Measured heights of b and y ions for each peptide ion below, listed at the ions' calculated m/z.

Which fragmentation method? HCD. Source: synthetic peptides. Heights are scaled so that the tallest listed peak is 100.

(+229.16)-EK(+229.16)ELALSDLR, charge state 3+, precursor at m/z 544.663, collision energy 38
175.119 (12) = y1
288.203 (100) = y2
358.739 (2) = b2 2+
359.213 (2) = b1
423.260 (11) = b3 2+
479.802 (9) = b4 2+
515.321 (16) = b5 2+
571.863 (9) = b6 2+
615.379 (5) = b7 2+
637.388 (3) = y9 2+
672.892 (77) = b8 2+
674.383 (2) = y6
729.434 (2) = b9 2+
787.467 (1) = y7

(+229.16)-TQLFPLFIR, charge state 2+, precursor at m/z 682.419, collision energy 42
175.119 (100) = y1
288.203 (11) = y2
331.218 (33) = b1
435.271 (9) = y3
459.276 (53) = b2
548.355 (2) = y4
572.361 (65) = b3
645.408 (22) = y5
719.429 (59) = b4
792.477 (11) = y6
816.482 (4) = b5
905.561 (9) = y7
929.566 (16) = b6
1033.619 (10) = y8
1076.634 (4) = b7

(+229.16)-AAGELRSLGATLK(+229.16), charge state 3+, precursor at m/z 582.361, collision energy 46
301.207 (36) = b1
331.226 (2) = y4 2+
372.244 (24) = b2
376.276 (66) = y1
414.250 (20) = b6 2+
429.266 (30) = b3
457.766 (3) = b7 2+
489.360 (31) = y2
537.845 (3) = y8 2+
542.819 (5) = b9 2+
558.308 (100) = b4
578.338 (5) = b10 2+
590.407 (24) = y3
594.387 (21) = y9 2+
628.862 (6) = b11 2+
661.445 (11) = y4
671.393 (26) = b5
685.404 (3) = b12 2+
687.419 (3) = y11 2+
718.466 (34) = y5
722.938 (6) = y12 2+
827.494 (2) = b6
831.550 (8) = y6
918.582 (14) = y7

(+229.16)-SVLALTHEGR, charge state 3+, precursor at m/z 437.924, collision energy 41
175.119 (28) = y1
232.140 (36) = y2
249.625 (27) = y4 2+
300.148 (5) = y5 2+
317.202 (40) = b1
361.183 (39) = y3
416.271 (96) = b2
498.242 (29) = y4
529.355 (100) = b3
599.290 (29) = y5
600.392 (65) = b4
712.374 (7) = y6
713.476 (7) = b5
783.411 (6) = y7
814.524 (1) = b6
896.495 (1) = y8

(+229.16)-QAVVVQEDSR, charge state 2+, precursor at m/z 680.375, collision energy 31
175.119 (6) = y1
262.151 (100) = y2
358.229 (18) = b1
377.178 (6) = y3
429.266 (12) = b2
528.334 (17) = b3
627.403 (22) = b4
634.279 (3) = y5
726.471 (15) = b5
733.348 (6) = y6
832.416 (9) = y7
854.530 (7) = b6
931.484 (7) = y8
983.572 (7) = b7
1002.521 (17) = y9
1098.599 (57) = b8
1185.631 (3) = b9

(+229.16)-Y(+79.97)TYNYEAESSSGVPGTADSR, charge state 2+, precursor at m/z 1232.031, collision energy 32
175.119 (8) = y1
262.151 (82) = y2
377.178 (5) = y3
448.215 (4) = y4
473.200 (20) = b1
549.263 (4) = y5
574.248 (8) = b2
606.284 (4) = y6
703.337 (100) = y7
737.311 (11) = b3
802.405 (5) = y8
851.354 (19) = b4
859.427 (9) = y9
946.459 (7) = y10
1014.417 (12) = b5
1033.491 (9) = y11
1120.523 (18) = y12
1143.460 (22) = b6
1214.497 (25) = b7
1249.566 (7) = y13
1320.603 (18) = y14
1343.539 (15) = b8
1430.571 (3) = b9
1449.645 (7) = y15
1612.708 (5) = y16
1661.657 (3) = b12
1726.751 (5) = y17
1760.725 (25) = b13
1889.815 (2) = y18
1990.862 (4) = y19

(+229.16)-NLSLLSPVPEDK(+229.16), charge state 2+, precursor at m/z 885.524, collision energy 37
344.213 (37) = b1
376.276 (63) = y1
457.297 (25) = b2
491.303 (16) = y2
544.329 (51) = b3
620.345 (2) = y3
657.413 (47) = b4
717.398 (100) = y4
770.497 (41) = b5
816.466 (5) = y5
857.529 (34) = b6
913.519 (32) = y6
954.582 (2) = b7
1000.551 (21) = y7
1053.651 (11) = b8
1113.635 (8) = y8
1226.719 (3) = y9
1313.751 (4) = y10
1394.773 (3) = b11
1426.835 (1) = y11

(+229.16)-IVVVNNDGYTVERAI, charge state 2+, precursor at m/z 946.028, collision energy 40
203.139 (2) = y2
343.254 (100) = b1
359.240 (28) = y3
442.323 (90) = b2
488.283 (6) = y4
541.391 (65) = b3
587.351 (7) = y5
640.460 (27) = b4
688.399 (4) = y6
754.502 (11) = b5
844.962 (3) = b13 2+
851.462 (2) = y7
868.545 (3) = b6
908.484 (77) = y8
983.572 (11) = b7
1023.511 (5) = y9
1040.594 (8) = b8
1137.553 (4) = y10
1203.657 (3) = b9
1251.596 (9) = y11
1350.665 (8) = y12
1449.733 (5) = y13
1548.802 (5) = y14

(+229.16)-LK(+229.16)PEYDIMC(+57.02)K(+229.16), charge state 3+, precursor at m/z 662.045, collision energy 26
334.177 (3) = y3 2+
343.254 (22) = b1
350.760 (23) = b2 2+
376.276 (27) = y1
463.807 (26) = b4 2+
536.306 (21) = y2
545.339 (10) = b5 2+
602.853 (100) = b6 2+
659.395 (30) = b7 2+
667.347 (23) = y3
700.512 (7) = b2
724.915 (22) = b8 2+
780.431 (35) = y4
804.930 (7) = b9 2+
821.441 (7) = y9 2+
895.458 (7) = y5
1058.521 (6) = y6
1284.617 (10) = y8
1448.822 (3) = b8

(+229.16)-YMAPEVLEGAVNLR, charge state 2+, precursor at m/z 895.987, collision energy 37
175.119 (46) = y1
288.203 (7) = y2
393.234 (95) = b1
402.246 (7) = y3
501.314 (5) = y4
524.274 (100) = b2
572.352 (5) = y5
595.311 (78) = b3
629.373 (49) = y6
758.416 (10) = y7
821.406 (34) = b5
871.500 (12) = y8
920.475 (37) = b6
970.568 (20) = y9
1033.559 (15) = b7
1099.611 (5) = y10
1162.602 (10) = b8
1196.663 (71) = y11
1219.623 (5) = b9
1267.700 (29) = y12
1290.660 (7) = b10
1398.741 (32) = y13

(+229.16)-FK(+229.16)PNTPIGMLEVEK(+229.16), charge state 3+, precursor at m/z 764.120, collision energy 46
367.752 (45) = b2 2+
376.276 (100) = y1
377.239 (53) = b1
416.278 (3) = b3 2+
473.300 (83) = b4 2+
505.318 (71) = y2
523.824 (76) = b5 2+
572.350 (9) = b6 2+
604.387 (44) = y3
628.892 (22) = b7 2+
657.403 (42) = b8 2+
722.923 (4) = b9 2+
733.429 (29) = y4
734.497 (37) = b2
846.513 (20) = y5
945.592 (20) = b4
977.554 (4) = y6
1034.575 (13) = y7
1046.640 (11) = b5
1147.659 (2) = y8
1244.712 (5) = y9
1313.798 (3) = b8